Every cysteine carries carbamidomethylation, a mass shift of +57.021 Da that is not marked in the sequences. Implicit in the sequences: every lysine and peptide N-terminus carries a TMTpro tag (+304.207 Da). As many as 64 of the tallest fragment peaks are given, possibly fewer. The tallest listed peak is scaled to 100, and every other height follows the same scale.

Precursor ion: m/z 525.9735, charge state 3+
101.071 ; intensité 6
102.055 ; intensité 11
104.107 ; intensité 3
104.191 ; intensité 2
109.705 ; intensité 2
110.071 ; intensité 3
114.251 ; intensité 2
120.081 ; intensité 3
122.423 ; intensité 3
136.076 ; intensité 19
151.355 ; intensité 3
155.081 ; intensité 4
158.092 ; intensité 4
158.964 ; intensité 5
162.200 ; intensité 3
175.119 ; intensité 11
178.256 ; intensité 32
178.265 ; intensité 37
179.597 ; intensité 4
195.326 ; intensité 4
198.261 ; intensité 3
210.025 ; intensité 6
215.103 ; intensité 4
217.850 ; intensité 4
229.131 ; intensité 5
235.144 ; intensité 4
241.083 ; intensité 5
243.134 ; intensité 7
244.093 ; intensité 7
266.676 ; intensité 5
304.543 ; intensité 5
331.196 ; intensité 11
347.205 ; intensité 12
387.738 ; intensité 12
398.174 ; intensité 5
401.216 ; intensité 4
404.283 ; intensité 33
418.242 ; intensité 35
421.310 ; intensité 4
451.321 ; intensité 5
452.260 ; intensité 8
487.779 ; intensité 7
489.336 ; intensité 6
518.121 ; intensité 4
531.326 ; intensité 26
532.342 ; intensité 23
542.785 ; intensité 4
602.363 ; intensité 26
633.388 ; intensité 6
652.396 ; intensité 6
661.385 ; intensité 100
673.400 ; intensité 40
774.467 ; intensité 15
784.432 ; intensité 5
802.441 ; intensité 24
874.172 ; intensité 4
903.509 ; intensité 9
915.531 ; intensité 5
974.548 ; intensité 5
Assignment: VQELEAALATAR
Match confidence: very strong
Modified residues: only the fixed ones | Molecular formula: C62[13C]7H119N17[15N]2O22 | Calculated mass: 1574.8953 Da | Precursor mass error: +2.2 ppm | Explained intensity: 62% | Cleavages seen: 10 of 11 | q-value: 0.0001 | Protein: Calcium-binding and coiled-coil domain-containing protein 1 (Calcoco1, Q8CGU1) | Position in protein: 181-192 | Species: Mus musculus | Precursor neutral mass: 1574.899 Da | Order not shown by the fragments: T10-A11
Ion assignments: 175.119 (y1) | 347.205 (y3) | 418.242 (y4) | 531.326 (y5) | 602.363 (y6) | 673.400 (y7) | 802.441 (y8) | 915.531 (y9) | 404.283 (b1) | 532.342 (b2) | 661.385 (b3) | 774.467 (b4) | 903.509 (b5) | 974.548 (b6) | 158.092 (y1-NH3) | 229.131 (y2-NH3) | 401.216 (y4-NH3) | 784.432 (y8-H2O) | 633.388 (a3) | 243.134 (int(EL)) | 101.071 (imm Q) | 102.055 (imm E)

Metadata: organism=Mus musculus. Conditions of this sample: material: heart. The peptides result from digestion with trypsin. How were the spectra acquired? On Orbitrap Fusion Lumos, using HCD.